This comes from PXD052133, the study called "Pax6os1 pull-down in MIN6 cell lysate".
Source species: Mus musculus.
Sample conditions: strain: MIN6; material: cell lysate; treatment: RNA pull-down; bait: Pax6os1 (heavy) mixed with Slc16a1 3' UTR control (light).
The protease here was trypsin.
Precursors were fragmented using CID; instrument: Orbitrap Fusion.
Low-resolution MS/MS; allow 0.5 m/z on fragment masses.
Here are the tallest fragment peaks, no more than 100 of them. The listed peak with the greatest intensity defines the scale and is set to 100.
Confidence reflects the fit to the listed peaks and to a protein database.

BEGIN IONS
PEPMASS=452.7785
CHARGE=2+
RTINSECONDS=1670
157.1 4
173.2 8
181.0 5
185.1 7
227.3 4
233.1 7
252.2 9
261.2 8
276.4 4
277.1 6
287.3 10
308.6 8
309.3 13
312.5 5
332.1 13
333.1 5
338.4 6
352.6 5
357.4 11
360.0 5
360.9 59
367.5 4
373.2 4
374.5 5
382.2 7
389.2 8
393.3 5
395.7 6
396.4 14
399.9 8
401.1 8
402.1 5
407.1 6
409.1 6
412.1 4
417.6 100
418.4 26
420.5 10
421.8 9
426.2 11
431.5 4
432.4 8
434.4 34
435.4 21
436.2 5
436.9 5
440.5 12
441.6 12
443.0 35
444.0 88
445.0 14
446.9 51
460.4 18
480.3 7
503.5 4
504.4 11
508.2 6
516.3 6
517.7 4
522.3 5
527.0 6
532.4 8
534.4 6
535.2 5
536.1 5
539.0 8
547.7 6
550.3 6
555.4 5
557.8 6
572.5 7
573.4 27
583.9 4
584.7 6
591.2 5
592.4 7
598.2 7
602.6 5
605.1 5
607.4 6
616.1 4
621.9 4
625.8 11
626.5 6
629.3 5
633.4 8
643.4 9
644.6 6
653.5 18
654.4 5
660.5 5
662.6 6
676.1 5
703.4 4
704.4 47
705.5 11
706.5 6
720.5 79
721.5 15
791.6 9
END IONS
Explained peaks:
252.2	y2
389.2	y3
460.4	y4
573.4	y5
287.3	y5^2+
720.5	y6
360.9	y6^2+
791.6	y7
396.4	y7^2+
185.1	b2
332.1	b3
516.3	b5
653.5	b6
157.1	a2
444.0	prec-H2O^2+
654.4	b6 13C
721.5	y6 13C
Top hit: LAFIAHPK(+8) [very high, 99%]
Modified residues: a heavy SILAC label on K8
Precursor mass error: +0.3 ppm
Intensity explained: 33%
Cleavages seen: 6 of 7
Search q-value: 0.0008
Measured neutral mass: 903.542 Da
Residues the ladder does not order: P7-K8